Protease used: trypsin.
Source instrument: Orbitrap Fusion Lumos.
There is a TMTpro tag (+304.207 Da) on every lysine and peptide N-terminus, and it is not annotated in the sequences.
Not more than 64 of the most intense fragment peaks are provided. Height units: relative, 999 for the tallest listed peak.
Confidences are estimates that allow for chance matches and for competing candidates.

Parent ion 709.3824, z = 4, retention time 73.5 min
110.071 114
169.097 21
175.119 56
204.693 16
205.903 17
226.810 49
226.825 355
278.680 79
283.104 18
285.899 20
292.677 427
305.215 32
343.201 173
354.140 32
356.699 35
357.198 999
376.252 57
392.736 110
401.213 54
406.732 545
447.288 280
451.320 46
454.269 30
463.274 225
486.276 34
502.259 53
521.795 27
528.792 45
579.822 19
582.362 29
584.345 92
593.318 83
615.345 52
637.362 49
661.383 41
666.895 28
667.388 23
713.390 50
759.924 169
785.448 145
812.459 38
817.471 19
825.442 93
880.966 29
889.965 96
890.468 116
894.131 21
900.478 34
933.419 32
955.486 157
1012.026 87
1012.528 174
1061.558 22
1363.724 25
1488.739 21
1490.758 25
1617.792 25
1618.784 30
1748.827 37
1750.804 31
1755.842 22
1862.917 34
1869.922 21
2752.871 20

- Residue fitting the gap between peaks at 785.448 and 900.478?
  Observed difference: 115.030. Matching residue: aspartate (D). Residue mass: 115.027.

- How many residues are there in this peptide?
  Its length is 20 residues.

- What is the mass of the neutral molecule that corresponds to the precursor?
  By the relation M = (m/z − 1.00728) × 4, M is 2833.500 Da.

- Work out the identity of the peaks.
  [(175.12, "y1"), (401.21, "y3"), (502.26, "y4"), (615.35, "y5"), (785.45, "y7"), (900.48, "y8"), (666.90, "y9^2"), (759.92, "y11^2"), (825.44, "y12^2"), (889.97, "y13^2"), (955.49, "y14^2"), (1012.03, "y15^2"), (1061.56, "y16^2"), (376.25, "b1"), (447.29, "b2"), (584.35, "b3"), (292.68, "b3^2"), (713.39, "b4"), (357.20, "b4^2"), (812.46, "b5"), (406.73, "b5^2"), (463.27, "b6^2"), (528.79, "b7^2"), (593.32, "b8^2"), (880.97, "y13-18^2"), (454.27, "b6-18^2"), (110.07, "imm H"), (305.22, "whole tag"), (890.47, "y13^2 13C"), (1012.53, "y15^2 13C")]

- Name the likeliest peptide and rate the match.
  AAHEVLMEMGEKDGIITPER, probability 0.99

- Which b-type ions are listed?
  b1, b2, b3, b4, b5, b6, b7 and b8.